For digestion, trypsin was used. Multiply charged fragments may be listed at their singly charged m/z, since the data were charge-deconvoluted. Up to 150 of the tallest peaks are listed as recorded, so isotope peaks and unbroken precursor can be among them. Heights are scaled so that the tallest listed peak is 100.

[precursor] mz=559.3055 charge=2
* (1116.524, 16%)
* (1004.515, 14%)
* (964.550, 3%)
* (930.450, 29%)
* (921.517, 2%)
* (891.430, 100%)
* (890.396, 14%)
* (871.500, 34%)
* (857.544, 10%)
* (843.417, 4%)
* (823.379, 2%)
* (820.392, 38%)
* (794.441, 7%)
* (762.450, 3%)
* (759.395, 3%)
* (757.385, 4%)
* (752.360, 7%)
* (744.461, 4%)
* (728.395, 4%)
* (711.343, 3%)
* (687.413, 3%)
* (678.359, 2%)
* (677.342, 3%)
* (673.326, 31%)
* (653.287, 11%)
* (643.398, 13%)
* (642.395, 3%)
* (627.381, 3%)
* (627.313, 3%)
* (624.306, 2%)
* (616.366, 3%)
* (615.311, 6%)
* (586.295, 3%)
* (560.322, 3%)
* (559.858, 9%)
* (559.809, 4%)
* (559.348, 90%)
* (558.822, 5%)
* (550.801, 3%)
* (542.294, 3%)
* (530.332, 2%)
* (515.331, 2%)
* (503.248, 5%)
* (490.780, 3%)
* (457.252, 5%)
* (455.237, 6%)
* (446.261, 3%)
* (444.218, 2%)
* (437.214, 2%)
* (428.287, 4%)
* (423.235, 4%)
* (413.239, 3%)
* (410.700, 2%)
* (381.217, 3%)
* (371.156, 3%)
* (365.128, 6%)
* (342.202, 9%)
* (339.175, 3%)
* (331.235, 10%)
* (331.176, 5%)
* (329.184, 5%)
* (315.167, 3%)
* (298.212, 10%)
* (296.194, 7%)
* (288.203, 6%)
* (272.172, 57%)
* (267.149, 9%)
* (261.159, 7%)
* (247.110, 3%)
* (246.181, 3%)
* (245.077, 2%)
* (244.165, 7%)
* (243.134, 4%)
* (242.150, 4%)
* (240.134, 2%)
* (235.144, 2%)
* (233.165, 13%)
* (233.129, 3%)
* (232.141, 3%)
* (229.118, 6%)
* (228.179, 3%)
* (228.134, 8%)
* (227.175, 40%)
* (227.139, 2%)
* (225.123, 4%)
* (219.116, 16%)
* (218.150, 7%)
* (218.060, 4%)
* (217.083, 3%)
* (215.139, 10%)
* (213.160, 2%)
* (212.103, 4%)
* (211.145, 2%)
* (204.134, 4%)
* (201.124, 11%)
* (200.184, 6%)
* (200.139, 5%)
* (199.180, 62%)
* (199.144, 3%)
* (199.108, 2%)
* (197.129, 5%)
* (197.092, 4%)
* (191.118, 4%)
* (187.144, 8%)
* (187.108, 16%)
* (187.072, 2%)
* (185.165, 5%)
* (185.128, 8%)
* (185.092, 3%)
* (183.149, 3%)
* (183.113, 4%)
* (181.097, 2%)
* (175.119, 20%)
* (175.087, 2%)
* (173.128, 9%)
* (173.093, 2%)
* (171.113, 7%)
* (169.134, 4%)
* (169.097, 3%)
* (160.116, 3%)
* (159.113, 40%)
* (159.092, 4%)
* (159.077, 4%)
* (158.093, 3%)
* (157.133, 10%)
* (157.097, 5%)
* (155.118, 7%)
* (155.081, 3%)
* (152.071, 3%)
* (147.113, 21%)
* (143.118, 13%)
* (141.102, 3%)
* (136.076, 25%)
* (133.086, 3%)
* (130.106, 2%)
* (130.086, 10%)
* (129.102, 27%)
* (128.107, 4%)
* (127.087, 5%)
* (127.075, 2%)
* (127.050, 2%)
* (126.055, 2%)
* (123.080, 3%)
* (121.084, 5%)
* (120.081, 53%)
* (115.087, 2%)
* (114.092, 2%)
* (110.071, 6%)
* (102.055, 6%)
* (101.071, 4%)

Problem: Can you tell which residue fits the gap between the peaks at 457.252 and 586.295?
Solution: With a residue mass of 129.043, glutamate (E) matches the gap of 129.043.

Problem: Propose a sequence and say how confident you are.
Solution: LLAFSEQGPR
Reliability: 99%
Runners-up: none found

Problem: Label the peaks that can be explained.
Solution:
m/z 175.119: y1 +R
m/z 272.172: y2 +P
m/z 457.252: y4 +QG
m/z 586.295: y5 +E
m/z 673.326: y6 +S
m/z 820.392: y7 +F
m/z 410.700: y7++
m/z 891.430: y8 +A
m/z 1004.515: y9 +L
m/z 227.175: b2 +LL
m/z 298.212: b3 +A
m/z 158.093: y1-NH3
m/z 437.214: y8-H2O++
m/z 199.180: a2
m/z 101.071: immonium Q
m/z 102.055: immonium E
m/z 120.081: immonium F
m/z 121.084: immonium F iso1
m/z 200.184: a2 iso1
m/z 228.179: b2 iso1

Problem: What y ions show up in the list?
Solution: y1, y2, y4, y5, y6, y7, y8 and y9.

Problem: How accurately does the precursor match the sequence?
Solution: That is an error of +3.3 ppm, since the calculated m/z is 559.3037.

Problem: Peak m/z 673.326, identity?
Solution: Assignment for m/z 673.326: y6, i.e. the last 6 residues (SEQGPR), charge 1+.